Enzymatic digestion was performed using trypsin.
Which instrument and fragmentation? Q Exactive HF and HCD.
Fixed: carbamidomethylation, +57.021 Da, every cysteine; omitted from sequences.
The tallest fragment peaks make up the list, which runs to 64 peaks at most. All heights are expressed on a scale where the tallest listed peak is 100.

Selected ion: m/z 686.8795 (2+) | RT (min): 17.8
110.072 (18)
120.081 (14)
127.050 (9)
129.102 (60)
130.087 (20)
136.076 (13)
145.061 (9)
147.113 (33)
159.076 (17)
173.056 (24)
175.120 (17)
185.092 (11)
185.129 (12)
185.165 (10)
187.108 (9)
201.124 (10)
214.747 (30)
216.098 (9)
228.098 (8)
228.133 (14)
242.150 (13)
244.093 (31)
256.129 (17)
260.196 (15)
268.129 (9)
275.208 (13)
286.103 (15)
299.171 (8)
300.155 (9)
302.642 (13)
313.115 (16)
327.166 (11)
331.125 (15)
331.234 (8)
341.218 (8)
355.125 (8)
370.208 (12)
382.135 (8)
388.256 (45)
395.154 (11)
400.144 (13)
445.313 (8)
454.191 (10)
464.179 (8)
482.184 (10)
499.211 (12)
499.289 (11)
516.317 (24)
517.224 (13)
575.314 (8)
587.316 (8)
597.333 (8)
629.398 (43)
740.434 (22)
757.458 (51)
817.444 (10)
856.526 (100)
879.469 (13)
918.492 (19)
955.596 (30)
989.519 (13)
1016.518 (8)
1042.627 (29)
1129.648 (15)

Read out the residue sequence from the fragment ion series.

The precursor m/z of 686.8795 at charge 2+ translates to a neutral mass of 1371.744 Da.

y ions: C-terminus first, starting mass water plus a proton (19.018):
y1 147.113: +128.095 = K
y2 260.196: +113.083 = L/I
y3 331.234: +71.038 = A
y4 388.256: +57.022 = G
y5 516.317: +128.061 = Q
y6 629.398: +113.081 = L/I
y7 757.458: +128.060 = Q
y8 856.526: +99.068 = V
y9 955.596: +99.070 = V
y10 1042.627: +87.031 = S
y11 1129.648: +87.021 = S
Difference between MH+ and the last y ion: 243.10 = perhaps D + K, or D + Q, or E + N, or G + W (order unknown)

b series, N-terminal residue first, counted from a proton (1.007):
b2 173.056: +172.049 = perhaps D + G (order unknown)
b3 244.093: +71.037 = A
b4 331.125: +87.032 = S
b 517.224: +186.099 = perhaps W, or S + V (order unknown)

The steps fix (172.049 Da)ASSVVQLQGALK, where a mass stands for residues that they leave open. Read L as L or I.

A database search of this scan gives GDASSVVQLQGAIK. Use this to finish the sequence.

Gap 172.049 -> GD (172.048)
Its calculated mass is 1371.736 Da, and the precursor gives 1371.744.

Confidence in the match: very strong
Annotated peaks: 129.102 is y1-H2O | 130.087 is y1-NH3 | 145.061 is a2 | 147.113 is y1 | 159.076 is int AS | 173.056 is b2 | 185.129 is int AI | 187.108 is int SV | 216.098 is a3 | 228.133 is int VQ | 242.150 is int QL | 244.093 is b3 | 260.196 is y2 | 299.171 is int LQG | 313.115 is b4-H2O | 331.125 is b4 | 331.234 is y3 | 341.218 is int VQL | 370.208 is int QLQ | 388.256 is y4 | 400.144 is b5-H2O | 499.211 is b6-H2O | 499.289 is y5-NH3 | 516.317 is y5 | 517.224 is b6 | 629.398 is y6 | 740.434 is y7-NH3 | 757.458 is y7 | 856.526 is y8 | 955.596 is y9 | 1042.627 is y10 | 1129.648 is y11